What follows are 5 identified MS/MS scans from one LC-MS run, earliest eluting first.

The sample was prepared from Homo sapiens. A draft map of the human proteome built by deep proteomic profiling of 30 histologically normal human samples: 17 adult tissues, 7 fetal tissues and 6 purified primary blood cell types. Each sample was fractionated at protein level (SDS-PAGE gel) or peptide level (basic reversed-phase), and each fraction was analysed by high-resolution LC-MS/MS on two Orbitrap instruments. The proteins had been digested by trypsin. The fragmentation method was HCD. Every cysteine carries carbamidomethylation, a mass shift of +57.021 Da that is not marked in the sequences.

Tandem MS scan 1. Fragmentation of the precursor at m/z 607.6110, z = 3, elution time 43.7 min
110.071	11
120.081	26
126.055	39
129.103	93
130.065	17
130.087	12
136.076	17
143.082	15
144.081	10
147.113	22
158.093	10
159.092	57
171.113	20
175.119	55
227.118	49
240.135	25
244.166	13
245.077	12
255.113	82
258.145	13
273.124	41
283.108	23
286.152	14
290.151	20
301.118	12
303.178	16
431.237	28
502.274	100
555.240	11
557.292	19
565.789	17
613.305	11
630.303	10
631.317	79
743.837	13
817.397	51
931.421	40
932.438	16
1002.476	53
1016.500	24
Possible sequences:
1) (+42.01)-QFEDEKANWEAQQR | 0.99
Ions assigned: [(120.081, "immonium F"), (143.082, "a1"), (158.093, "y1-NH3"), (159.092, "immonium W"), (175.119, "y1"), (240.135, "int EK-H2O"), (245.077, "int ED"), (258.145, "int EK"), (286.152, "y2-NH3"), (290.151, "a2"), (301.118, "b2-NH3"), (303.178, "y2"), (431.237, "y3"), (502.274, "y4"), (565.789, "y9^2"), (613.305, "y5-H2O"), (631.317, "y5"), (743.837, "y12-NH3^2"), (817.397, "y6"), (1002.476, "y8")]

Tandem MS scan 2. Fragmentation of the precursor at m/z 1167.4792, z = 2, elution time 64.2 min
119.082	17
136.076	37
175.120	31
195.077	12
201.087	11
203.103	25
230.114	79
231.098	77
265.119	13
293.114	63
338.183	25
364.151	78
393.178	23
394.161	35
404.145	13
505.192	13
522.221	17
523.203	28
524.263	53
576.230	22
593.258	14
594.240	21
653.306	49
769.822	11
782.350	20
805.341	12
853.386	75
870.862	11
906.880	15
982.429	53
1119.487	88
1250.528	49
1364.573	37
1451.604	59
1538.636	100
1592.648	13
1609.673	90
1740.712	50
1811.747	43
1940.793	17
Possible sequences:
1) TQ(+0.98)YEAMASSNMHEAEEWYR | 0.85
2) TQYEAMASSNMHEAEEWYR picked at isotope +1 | 0.15
Ions assigned, taking the likeliest candidate: [(136.076, "immonium Y"), (175.120, "y1"), (201.087, "int EA"), (203.103, "a2"), (231.098, "b2"), (265.119, "int Q(+0.98)Y-CO"), (293.114, "int Q(+0.98)Y"), (338.183, "y2"), (364.151, "int YEA"), (394.161, "b3"), (505.192, "b4-H2O"), (523.203, "b4"), (524.263, "y3"), (576.230, "b5-H2O"), (594.240, "b5"), (653.306, "y4"), (769.822, "y12^2"), (782.350, "y5"), (805.341, "y13^2"), (853.386, "y6"), (870.862, "y14^2"), (982.429, "y7"), (1119.487, "y8"), (1250.528, "y9"), (1364.573, "y10"), (1451.604, "y11"), (1538.636, "y12"), (1592.648, "y13-NH3"), (1609.673, "y13"), (1740.712, "y14"), (1811.747, "y15"), (1940.793, "y16")]

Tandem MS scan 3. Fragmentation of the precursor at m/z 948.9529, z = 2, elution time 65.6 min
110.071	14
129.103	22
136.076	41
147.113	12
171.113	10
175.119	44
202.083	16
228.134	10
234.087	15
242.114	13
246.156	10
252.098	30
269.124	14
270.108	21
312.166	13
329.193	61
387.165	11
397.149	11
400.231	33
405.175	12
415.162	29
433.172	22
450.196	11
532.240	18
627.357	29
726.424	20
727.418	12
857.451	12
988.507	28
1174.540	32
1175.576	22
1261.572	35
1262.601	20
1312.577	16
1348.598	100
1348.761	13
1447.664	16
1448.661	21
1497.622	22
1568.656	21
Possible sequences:
1) (+43.01)-RSYVSSGEMMVGGLAPGR | 0.90
Ions assigned: [(136.076, "immonium Y"), (175.119, "y1"), (228.134, "int GGL"), (312.166, "y3-NH3"), (329.193, "y3"), (400.231, "y4"), (627.357, "y7"), (726.424, "y8"), (988.507, "y10")]

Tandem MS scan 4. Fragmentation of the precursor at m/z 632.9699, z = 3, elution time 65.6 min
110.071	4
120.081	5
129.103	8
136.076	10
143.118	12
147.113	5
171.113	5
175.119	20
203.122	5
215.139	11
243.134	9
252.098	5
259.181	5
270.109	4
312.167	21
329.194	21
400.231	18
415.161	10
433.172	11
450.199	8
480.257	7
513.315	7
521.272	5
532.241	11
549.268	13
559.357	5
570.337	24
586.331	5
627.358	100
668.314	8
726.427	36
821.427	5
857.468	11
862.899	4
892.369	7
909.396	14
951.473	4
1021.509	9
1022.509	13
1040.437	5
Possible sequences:
1) (+43.01)-RSYVSSGEMMVGGLAPGR | 0.90
Ions assigned: [(136.076, "immonium Y"), (143.118, "int GL-CO"), (171.113, "int GL"), (175.119, "y1"), (312.167, "y3-NH3"), (329.194, "y3"), (400.231, "y4"), (513.315, "y5"), (570.337, "y6"), (627.358, "y7"), (726.427, "y8"), (857.468, "y9")]

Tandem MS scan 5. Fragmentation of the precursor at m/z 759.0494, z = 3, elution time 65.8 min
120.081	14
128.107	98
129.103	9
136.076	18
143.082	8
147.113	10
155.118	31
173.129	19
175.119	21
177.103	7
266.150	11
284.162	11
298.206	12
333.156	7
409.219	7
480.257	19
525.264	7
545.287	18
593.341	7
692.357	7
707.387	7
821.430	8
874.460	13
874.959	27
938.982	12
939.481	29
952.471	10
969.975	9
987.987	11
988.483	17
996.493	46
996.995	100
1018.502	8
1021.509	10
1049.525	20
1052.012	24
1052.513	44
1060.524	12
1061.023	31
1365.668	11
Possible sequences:
1) (+42.01)-LQDETNLRLEAENNLAAYR | 0.99
Ions assigned: [(128.107, "a1"), (136.076, "immonium Y"), (143.082, "int AA"), (175.119, "y1"), (266.150, "b2-H2O"), (284.162, "b2"), (409.219, "y3"), (480.257, "y4"), (593.341, "y5"), (707.387, "y6"), (821.430, "y7"), (874.460, "y15^2"), (938.982, "y16^2"), (987.987, "y17-NH3^2"), (988.483, "y17-NH3^2 isotope"), (996.493, "y17^2"), (996.995, "y17^2 isotope"), (1021.509, "y9"), (1052.012, "y18-NH3^2"), (1052.513, "y18-NH3^2 isotope"), (1060.524, "y18^2")]